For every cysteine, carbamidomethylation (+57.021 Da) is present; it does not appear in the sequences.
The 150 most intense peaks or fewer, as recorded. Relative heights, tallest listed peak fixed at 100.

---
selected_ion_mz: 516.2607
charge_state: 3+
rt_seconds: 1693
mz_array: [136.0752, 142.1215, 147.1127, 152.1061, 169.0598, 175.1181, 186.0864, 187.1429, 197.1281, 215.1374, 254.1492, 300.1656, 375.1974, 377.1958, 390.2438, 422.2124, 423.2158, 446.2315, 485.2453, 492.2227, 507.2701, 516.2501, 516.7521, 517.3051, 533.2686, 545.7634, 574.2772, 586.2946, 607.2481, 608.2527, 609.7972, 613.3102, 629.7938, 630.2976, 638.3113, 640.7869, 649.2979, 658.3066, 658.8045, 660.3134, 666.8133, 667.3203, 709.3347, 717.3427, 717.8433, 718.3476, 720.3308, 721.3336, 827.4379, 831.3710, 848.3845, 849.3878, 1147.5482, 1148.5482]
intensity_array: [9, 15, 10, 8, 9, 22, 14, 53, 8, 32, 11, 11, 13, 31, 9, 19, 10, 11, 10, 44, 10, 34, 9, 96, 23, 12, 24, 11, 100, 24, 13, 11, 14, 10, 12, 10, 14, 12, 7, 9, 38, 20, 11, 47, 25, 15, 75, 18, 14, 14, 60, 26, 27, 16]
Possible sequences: {"LTGQGK(gg)QIDDAMR": "near certain"}
Calculated monoisotopic mass: 1545.7569 Da | Error: +2.2 ppm | Intensity explained: 70% | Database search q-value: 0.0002 | Observed mass: 1545.760 Da | Order not shown by the fragments: A11-M12
Peak assignments: 175.1181 [y1]; 377.1958 [y3]; 492.2227 [y4]; 607.2481 [y5]; 720.3308 [y6]; 848.3845 [y7]; 545.7634 [y8++]; 1147.5482 [y9]; 574.2772 [y9++]; 638.3113 [y10++]; 666.8133 [y11++]; 717.3427 [y12++]; 215.1374 [b2]; 827.4379 [b7]; 831.3710 [y7-NH3]; 629.7938 [y10-NH3++]; 658.3066 [y11-NH3++]; 197.1281 [b2-H2O]; 254.1492 [b3-H2O]; 187.1429 [a2]; 186.0864 [int GQ]; 300.1656 [int GK(gg)]; 485.2453 [int GQGK(gg)]; 608.2527 [y5 iso1]; 630.2976 [y10-NH3++ iso1]; 658.8045 [y11-NH3++ iso1]; 667.3203 [y11++ iso1]; 717.8433 [y12++ iso1]; 718.3476 [y12++ iso2]; 721.3336 [y6 iso1]; 849.3878 [y7 iso1]; 1148.5482 [y9 iso1]

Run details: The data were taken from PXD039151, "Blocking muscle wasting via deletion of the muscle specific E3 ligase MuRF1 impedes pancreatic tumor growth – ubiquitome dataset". Sample from Mus musculus. Conditions of this sample: material: tibialis anterior muscle (pooled); extract: diGly (K-ε-GG) ubiquitin remnant peptide enrichment. The peptides result from digestion with trypsin. The mass spectrometer used was Orbitrap Fusion Lumos, with HCD as the fragmentation method.